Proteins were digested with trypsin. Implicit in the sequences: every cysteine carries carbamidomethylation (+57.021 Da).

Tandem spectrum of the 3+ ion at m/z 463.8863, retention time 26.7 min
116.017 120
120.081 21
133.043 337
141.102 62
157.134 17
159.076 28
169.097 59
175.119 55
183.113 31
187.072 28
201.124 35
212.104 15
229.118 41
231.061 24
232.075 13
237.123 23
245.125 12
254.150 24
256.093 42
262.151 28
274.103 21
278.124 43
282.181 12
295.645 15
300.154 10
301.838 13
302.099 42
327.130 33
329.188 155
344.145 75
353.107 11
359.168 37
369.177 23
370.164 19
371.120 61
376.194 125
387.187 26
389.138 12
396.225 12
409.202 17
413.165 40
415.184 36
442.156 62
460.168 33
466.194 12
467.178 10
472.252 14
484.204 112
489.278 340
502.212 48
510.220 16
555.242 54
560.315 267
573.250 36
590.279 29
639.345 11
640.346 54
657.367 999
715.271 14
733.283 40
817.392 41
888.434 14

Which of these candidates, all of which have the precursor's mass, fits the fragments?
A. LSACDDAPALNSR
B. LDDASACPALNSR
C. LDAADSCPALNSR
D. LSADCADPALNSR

B: LDDASACPALNSR. For the b and y ions, the match counts are 9 for A, 16 for B, 13 for C and 10 for D.

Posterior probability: 99%
Labelled peaks:
ion	m/z
immonium C(cam)	133.043
internal-PA-CO	141.102
internal-AS	159.076
internal-PA	169.097
y1	175.119
internal-DA	187.072
a2	201.124
b2	229.118
internal-DD	231.061
internal-AC	232.075
y2-NH3	245.125
internal-DAS-H2O	256.093
y2	262.151
internal-DAS	274.103
internal-PAL	282.181
internal-DDA	302.099
y6 2+	329.188
b3	344.145
y3-NH3	359.168
y3	376.194
a4	387.187
internal-PALN	396.225
y7 2+	409.202
b4	415.184
y4-NH3	472.252
b5-H2O	484.204
y4	489.278
b5	502.212
b6-H2O	555.242
y5	560.315
b6	573.250
y6-NH3	640.346
y6	657.367
b7-H2O	715.271
b7	733.283
y7	817.392
y8	888.434